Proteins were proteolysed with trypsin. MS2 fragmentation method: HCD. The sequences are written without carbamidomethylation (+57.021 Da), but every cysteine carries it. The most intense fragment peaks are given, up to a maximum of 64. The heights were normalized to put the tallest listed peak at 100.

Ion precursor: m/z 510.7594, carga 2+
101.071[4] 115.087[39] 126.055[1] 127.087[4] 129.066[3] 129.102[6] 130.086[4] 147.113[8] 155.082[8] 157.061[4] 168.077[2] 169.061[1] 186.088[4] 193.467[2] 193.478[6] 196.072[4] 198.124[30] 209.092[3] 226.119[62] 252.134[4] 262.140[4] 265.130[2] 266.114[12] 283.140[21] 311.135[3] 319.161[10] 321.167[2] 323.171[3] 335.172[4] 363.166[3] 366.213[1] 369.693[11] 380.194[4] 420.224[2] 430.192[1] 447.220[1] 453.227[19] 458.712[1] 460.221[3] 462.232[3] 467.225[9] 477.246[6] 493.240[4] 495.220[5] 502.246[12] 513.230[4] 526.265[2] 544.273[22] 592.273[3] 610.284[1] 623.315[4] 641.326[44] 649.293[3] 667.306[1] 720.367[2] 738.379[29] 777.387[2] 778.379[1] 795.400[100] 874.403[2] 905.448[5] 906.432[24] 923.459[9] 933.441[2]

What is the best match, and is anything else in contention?
PQGPPPQGDK (confidence 0.99)

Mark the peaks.
Imm-Q = 101.071 | internal-GP-28 = 127.087 | y1-18 = 129.102 | y1-17 = 130.086 | y1 = 147.113 | internal-GP = 155.082 | internal-QG = 186.088 | a2 = 198.124 | b2-17 = 209.092 | b2 = 226.119 | internal-GPP = 252.134 | y2 = 262.140 | b3-18 = 265.130 | b3-17 = 266.114 | b3 = 283.140 | y3 = 319.161 | y6^2 = 321.167 | internal-PPQ = 323.171 | b4-17 = 363.166 | y7^2 = 369.693 | b4 = 380.194 | internal-PPPQ = 420.224 | y4-17 = 430.192 | y4 = 447.220 | y9-18^2 = 453.227 | b5-17 = 460.221 | y9^2 = 462.232 | b5 = 477.246 | internal-PPQGD = 495.220 | precursor-17^2 = 502.246 | y5-18 = 526.265 | y5 = 544.273 | internal-PPPQGD = 592.273 | y6-18 = 623.315 | y6 = 641.326 | y7-18 = 720.367 | y7 = 738.379 | y8-18 = 777.387 | y8-17 = 778.379 | y8 = 795.400 | b9 = 874.403 | y9-18 = 905.448 | y9-17 = 906.432 | y9 = 923.459

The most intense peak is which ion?
The ion observed at m/z 795.400 is y8. It represents the last 8 residues (GPPPQGDK), charge 1+.